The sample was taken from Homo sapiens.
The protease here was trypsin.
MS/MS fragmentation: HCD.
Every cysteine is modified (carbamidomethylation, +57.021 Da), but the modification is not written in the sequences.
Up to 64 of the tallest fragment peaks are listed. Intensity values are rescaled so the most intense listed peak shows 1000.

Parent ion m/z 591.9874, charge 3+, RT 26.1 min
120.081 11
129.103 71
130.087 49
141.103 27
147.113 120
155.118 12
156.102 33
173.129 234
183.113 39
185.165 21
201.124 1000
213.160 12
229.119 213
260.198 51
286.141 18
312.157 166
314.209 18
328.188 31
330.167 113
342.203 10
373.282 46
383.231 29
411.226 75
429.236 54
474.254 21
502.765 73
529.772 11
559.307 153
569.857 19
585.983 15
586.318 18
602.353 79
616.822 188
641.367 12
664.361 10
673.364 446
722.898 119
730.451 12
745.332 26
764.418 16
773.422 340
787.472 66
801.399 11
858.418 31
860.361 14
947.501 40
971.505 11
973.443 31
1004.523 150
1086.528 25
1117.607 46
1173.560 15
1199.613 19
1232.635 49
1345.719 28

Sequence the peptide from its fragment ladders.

The precursor's neutral mass is 1772.940 Da, given m/z 591.9874 and charge 3+.

Series: y; read from: C-terminus; start: water plus a proton (19.018):
y1 147.113: +128.095 = K
y2 260.198: +113.085 = L/I
y3 373.282: +113.084 = L/I
y(n) 602.353: +229.071 = tentatively D + N, order unknown
y(n) 730.451: +128.098 = K
y(n) 787.472: +57.021 = G
y(n) 947.501: +160.029 = C(+57.02)
y(n) 1004.523: +57.022 = G
y(n) 1117.607: +113.084 = L/I
y(n) 1232.635: +115.028 = D
y(n) 1345.719: +113.084 = L/I
Intact peptide (MH+) less the final y ion: 428.23 = a gap, not read here

b ions read from the N-terminal end; the starting point is a proton (1.007):
b2 229.119: +228.112 = tentatively D + L/I, or E + V, or M + P, order unknown
b3 330.167: +101.048 = T
b4 429.236: +99.069 = V

Combined: [228.112]TVLDLGCGK[229.071]LLK. These steps give only the mass of each gap. Mass does not tell L from I, so L stands for either.

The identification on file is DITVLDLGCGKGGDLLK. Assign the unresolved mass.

228.112 Da is DI, whose residues add up to 228.111.
229.071 Da is GGD, whose residues add up to 229.070.
Peptide mass: 1772.934 Da (calculated).

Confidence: 99%
Explained peaks: 129.10 y1-H2O, 130.09 y1-NH3, 147.11 y1, 185.17 int(VL-CO), 201.12 a2, 213.16 int(VL), 229.12 b2, 260.20 y2, 286.14 int(DLG), 312.16 b3-H2O, 314.21 int(ITV), 328.19 int(VLD), 330.17 b3, 342.20 int(LDL), 373.28 y3, 411.23 b4-H2O, 429.24 b4, 474.25 y9^2, 502.77 y10^2, 559.31 y11^2, 585.98 p-H2O^3, 586.32 p-NH3^3, 602.35 y6, 616.82 y12^2, 664.36 y13-H2O^2, 673.36 y13^2, 722.90 y14^2, 730.45 y7, 764.42 y15-H2O^2, 773.42 y15^2, 787.47 y8, 947.50 y9, 1004.52 y10, 1117.61 y11, 1232.64 y12, 1345.72 y13